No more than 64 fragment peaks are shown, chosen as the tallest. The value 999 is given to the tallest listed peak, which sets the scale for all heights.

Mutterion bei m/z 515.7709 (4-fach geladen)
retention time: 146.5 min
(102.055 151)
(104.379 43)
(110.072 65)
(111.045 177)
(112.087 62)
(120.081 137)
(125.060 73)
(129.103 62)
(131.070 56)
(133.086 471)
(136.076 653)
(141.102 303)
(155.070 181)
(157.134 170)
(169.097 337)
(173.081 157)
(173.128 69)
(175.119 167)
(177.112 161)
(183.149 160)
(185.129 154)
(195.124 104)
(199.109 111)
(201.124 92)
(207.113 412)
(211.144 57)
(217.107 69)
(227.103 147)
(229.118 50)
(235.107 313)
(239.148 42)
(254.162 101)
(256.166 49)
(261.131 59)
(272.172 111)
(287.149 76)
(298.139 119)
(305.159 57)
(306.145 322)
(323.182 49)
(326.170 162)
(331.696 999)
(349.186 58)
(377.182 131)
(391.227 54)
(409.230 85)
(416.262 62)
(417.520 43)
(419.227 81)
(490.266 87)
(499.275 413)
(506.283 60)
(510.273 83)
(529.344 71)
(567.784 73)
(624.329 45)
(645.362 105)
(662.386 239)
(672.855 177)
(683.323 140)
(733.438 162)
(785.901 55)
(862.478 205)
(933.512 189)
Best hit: AYAIAPEPLDLEDPRHPR
ID confidence: almost certain, 99%
Lower-ranked matches: nothing close
Theoretical neutral mass: 2059.0487 Da; Precursor mass error: +2.8 ppm; Bond coverage: 12 of 17; From protein: 2,3-bisphosphoglycerate-dependent phosphoglycerate mutase (gpmA, Q7WQN2); Location: 116-133; Organism: Bordetella bronchiseptica; Measured neutral mass: 2059.054 Da
Ion assignments:
331.70 → y5^2
136.08 → imm. Y
207.11 → a2
169.10 → AP internal
306.15 → b3
235.11 → b2
141.10 → AP-CO internal
662.39 → y5
672.86 → y11^2
157.13 → AI-CO internal
175.12 → y1
326.17 → PLD internal
183.15 → PL-CO internal
185.13 → AI internal
102.06 → imm. E
227.10 → PE internal
683.32 → PLDLED internal
298.14 → APE internal
199.11 → PE-CO internal
272.17 → y2
645.36 → y5-NH3
254.16 → y2-H2O
201.12 → LD-CO internal
490.27 → b5
409.23 → y3
510.27 → y8^2
419.23 → b4
567.78 → y9^2
110.07 → imm. H
112.09 → imm. R-NH3
211.14 → PL internal
785.90 → y13^2
229.12 → LD internal
323.18 → y5-NH3^2
256.17 → AIA internal
624.33 → y10^2

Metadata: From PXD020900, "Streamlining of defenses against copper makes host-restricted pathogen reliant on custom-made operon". Organism of origin: Bordetella bronchiseptica. The digest was prepared with trypsin. Instrument of acquisition: Q Exactive.